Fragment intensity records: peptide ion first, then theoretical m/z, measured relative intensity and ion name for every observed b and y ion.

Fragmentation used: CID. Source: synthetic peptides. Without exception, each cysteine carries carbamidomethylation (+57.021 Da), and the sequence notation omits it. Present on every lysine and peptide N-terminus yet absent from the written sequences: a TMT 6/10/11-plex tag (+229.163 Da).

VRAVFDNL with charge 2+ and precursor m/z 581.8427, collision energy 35
328.226 1 b4++
401.760 2 b5++
459.274 100 b6++
485.340 1 b2
508.240 4 y4
516.295 17 b7++
655.445 2 b4
802.514 1 b5
917.541 2 b6

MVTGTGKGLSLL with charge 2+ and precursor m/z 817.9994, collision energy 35
332.218 8 y3
361.211 23 b1
430.294 25 y6++
458.805 3 y7++
460.279 21 b2
502.324 72 y5
561.327 13 b3
567.341 20 b7++
588.363 3 y10++
595.852 18 b8++
618.348 7 b4
637.898 21 y11++
652.394 39 b9++
695.910 100 b10++
719.396 11 b5
752.452 72 b11++
776.417 8 b6
859.581 5 y6
916.603 13 y7
1017.651 7 y8
1074.672 20 y9
1133.675 2 b7
1175.720 31 y10
1274.788 20 y11

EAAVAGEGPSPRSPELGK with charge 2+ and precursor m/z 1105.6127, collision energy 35
359.213 12 b1
376.276 7 y1
430.250 13 b2
433.297 11 y2
501.287 33 b3
546.381 16 y3
600.355 47 b4
648.877 2 y10++
671.393 24 b5
677.388 41 y11++
728.414 20 b6
741.909 2 y12++
768.404 1 b14++
770.420 5 y13++
772.477 16 y5
805.939 11 y14++
832.926 14 b15++
855.473 4 y15++
857.457 73 b7
859.509 22 y6
889.468 7 b16++
890.991 6 y16++
914.478 20 b8
917.978 6 b17++
926.510 77 y17++
1011.531 4 b9
1015.610 6 y7
1112.662 20 y8
1195.616 7 b11
1199.695 5 y9
1296.747 14 y10
1351.717 11 b12
1353.769 100 y11
1438.749 12 b13
1482.811 10 y12
1535.802 4 b14
1539.833 36 y13
1610.870 33 y14
1664.844 27 b15
1709.938 11 y15
1777.928 12 b16
1780.975 7 y16
1834.950 6 b17
1852.013 16 y17